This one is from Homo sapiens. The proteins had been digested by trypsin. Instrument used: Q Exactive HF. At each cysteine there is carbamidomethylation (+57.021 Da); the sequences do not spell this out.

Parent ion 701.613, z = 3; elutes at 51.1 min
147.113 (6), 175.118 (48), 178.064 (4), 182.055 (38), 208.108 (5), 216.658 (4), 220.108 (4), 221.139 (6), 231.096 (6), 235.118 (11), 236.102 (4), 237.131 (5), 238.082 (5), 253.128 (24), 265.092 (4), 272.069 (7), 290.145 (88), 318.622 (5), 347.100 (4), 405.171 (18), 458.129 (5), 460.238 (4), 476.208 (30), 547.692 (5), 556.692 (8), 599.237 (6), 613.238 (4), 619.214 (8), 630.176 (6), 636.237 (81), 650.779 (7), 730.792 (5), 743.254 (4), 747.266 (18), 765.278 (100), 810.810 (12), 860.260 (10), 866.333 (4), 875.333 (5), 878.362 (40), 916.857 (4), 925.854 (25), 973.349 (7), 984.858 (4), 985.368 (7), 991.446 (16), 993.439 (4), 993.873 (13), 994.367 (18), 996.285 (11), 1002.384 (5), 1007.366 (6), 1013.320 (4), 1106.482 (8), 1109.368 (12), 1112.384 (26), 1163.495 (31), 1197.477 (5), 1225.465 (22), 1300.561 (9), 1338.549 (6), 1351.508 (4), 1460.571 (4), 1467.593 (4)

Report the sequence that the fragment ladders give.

Precursor at m/z 701.613 and 3+, hence neutral mass 2101.817 Da.

y-ion series, C-terminus onward, starting at 19.018 (water plus a proton):
y1 175.118: +156.100 = R
y2 290.145: +115.027 = D
y3 405.171: +115.026 = D
y4 476.208: +71.037 = A
y5 636.237: +160.029 = C(+57.02)
y6 765.278: +129.041 = E
y7 878.362: +113.084 = L/I
y8 991.446: +113.084 = L/I
y9 1106.482: +115.036 = D
y10 1163.495: +57.013 = G
y11 1300.561: +137.066 = H
Last y ion to whole peptide (MH+): 802.26 = an unread stretch

From the N-terminus, the b series, with one proton (1.007) as its origin:
b? 253.128: +252.121 = an unread stretch
b? 1112.384: +859.256 = an unread stretch
b? 1225.465: +113.081 = L/I
b? 1338.549: +113.084 = L/I
b? 1467.593: +129.044 = E

Between the cleavages of b 253.128 and y 1300.561, by the precursor mass: 550.14 = an unread stretch

From these steps alone: [gap 252.121][gap 550.14]HGDLLECADDR. L stands for leucine or isoleucine, which have the same mass.

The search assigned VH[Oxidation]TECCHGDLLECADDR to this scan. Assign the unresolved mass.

The gap of 252.121 is VH[Oxidation], calculated 252.122.
The gap of 550.14 is TEC[Carbamidomethyl]C[Carbamidomethyl], calculated 550.152.
Whole peptide: calculated 2101.825 Da, measured 2101.817.

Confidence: 0.90
What each peak is:
  175.12 y1
  231.10 int(TE)
  235.12 b2-H2O
  253.13 b2
  290.15 y2
  318.62 y5++
  347.10 int(CAD)
  405.17 y3
  476.21 y4
  547.69 b9-H2O++
  556.69 b9++
  613.24 b10++
  619.21 y5-NH3
  636.24 y5
  650.78 y11++
  730.79 y12++
  747.27 y6-H2O
  765.28 y6
  810.81 y13++
  866.33 y14-H2O++
  875.33 y14++
  878.36 y7
  916.86 y15-H2O++
  925.85 y15++
  991.45 y8
  993.87 y16-NH3++
  994.37 y16-NH3++ 13C
  1002.38 y16++
  1106.48 y9
  1112.38 b9
  1163.50 y10
  1197.48 a10
  1225.47 b10
  1300.56 y11
  1338.55 b11
  1460.57 y12
  1467.59 b12